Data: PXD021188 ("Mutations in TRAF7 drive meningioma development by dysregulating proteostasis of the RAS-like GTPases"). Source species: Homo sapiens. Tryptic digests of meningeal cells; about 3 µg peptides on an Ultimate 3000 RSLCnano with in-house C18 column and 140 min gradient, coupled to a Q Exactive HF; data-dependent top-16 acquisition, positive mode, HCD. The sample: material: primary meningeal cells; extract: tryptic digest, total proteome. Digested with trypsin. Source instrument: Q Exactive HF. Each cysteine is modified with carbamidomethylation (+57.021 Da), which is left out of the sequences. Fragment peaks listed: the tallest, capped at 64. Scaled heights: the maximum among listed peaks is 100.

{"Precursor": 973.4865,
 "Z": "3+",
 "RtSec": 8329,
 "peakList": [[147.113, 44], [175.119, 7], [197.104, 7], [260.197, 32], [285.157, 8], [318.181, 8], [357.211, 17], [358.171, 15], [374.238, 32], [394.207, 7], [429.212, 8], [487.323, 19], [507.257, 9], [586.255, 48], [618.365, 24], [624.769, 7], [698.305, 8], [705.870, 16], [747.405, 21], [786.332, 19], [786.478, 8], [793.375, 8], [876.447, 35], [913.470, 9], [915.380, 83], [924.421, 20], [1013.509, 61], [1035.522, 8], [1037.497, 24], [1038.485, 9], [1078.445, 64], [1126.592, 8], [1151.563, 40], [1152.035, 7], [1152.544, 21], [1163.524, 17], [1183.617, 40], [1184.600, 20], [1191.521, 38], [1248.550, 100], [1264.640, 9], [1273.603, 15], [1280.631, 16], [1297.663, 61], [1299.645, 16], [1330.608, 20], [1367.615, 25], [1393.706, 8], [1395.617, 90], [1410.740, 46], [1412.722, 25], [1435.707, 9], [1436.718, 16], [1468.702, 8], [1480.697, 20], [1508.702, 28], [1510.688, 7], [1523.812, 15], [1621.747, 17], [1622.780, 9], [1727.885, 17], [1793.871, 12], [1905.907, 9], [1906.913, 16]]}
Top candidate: GRQEDAEEYLGFILNGLHEEMLNLK
ID confidence: confident
Could also be: -
Formula: C128H200N34O42S
Monoisotopic mass: 2917.4280 Da
Mass error: +3.3 ppm
Matched intensity: 75%
Bonds covered: 19 of 24
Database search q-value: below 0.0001
Source protein: Ubiquitin carboxyl-terminal hydrolase 10 (USP10, Q14694)
Residues: 519-543
Observed mass: 2917.438 Da
Peak annotations:
| m/z | ion |
|---|---|
| 147.113 | y1 |
| 260.197 | y2 |
| 374.238 | y3 |
| 487.323 | y4 |
| 618.365 | y5 |
| 747.405 | y6 |
| 876.447 | y7 |
| 1013.509 | y8 |
| 507.257 | y8^2+ |
| 1126.592 | y9 |
| 1183.617 | y10 |
| 1297.663 | y11 |
| 1410.740 | y12 |
| 705.870 | y12^2+ |
| 1523.812 | y13 |
| 1727.885 | y15 |
| 586.255 | b5 |
| 786.332 | b7 |
| 915.380 | b8 |
| 1078.445 | b9 |
| 1191.521 | b10 |
| 1248.550 | b11 |
| 624.769 | b11^2+ |
| 1395.617 | b12 |
| 698.305 | b12^2+ |
| 1508.702 | b13 |
| 1905.907 | b17 |
| 357.211 | y3-17 |
| 1280.631 | y11-17 |
| 1393.706 | y12-17 |
| 197.104 | b2-17 |
| 1163.524 | a10 |
| 1367.615 | a12 |
| 1480.697 | a13 |
| 285.157 | int LNG |
| 318.181 | int LGF |
| 1906.913 | b17 iso1 |